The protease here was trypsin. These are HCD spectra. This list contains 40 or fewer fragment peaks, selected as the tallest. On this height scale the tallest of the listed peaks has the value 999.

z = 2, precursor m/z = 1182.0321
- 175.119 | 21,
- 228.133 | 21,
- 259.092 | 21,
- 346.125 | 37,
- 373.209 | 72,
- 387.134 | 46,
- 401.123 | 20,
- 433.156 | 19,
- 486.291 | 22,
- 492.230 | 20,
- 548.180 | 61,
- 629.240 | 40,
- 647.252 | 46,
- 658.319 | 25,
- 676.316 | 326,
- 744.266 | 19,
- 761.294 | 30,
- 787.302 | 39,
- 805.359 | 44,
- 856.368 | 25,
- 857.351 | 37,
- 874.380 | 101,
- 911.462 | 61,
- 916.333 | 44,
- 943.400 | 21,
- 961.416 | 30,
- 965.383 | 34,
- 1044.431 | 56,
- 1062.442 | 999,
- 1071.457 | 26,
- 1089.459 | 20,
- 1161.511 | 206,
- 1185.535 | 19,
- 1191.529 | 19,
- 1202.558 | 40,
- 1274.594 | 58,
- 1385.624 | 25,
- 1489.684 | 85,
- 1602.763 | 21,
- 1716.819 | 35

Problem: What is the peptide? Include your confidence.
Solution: DSSEEVNLSQIVPC[Carbamidomethyl]EPSSEEK [0.99]

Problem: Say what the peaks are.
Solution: 1062.442 y9 | 676.316 y6 | 1161.511 y10 | 874.380 b8 | 1489.684 y13 | 548.180 b5 | 1274.594 y11 | 1044.431 y9-H2O | 647.252 b6 | 387.134 internal PC[Carbamidomethyl]E | 805.359 y7 | 629.240 b6-H2O | 1202.558 b11 | 346.125 internal SEE | 857.351 b8-NH3 | 1716.819 y15 | 965.383 y8 | 961.416 b9 | 761.294 b7 | 1071.457 b10-H2O | 1385.624 y12-NH3 | 856.368 b8-H2O | 943.400 b9-H2O | 1602.763 y14 | 228.133 internal NL | 259.092 internal EE | 492.230 y4 | 1185.535 b11-NH3 | 744.266 b7-NH3 | 433.156 internal SSEE

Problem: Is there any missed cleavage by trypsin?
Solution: No missed cleavages.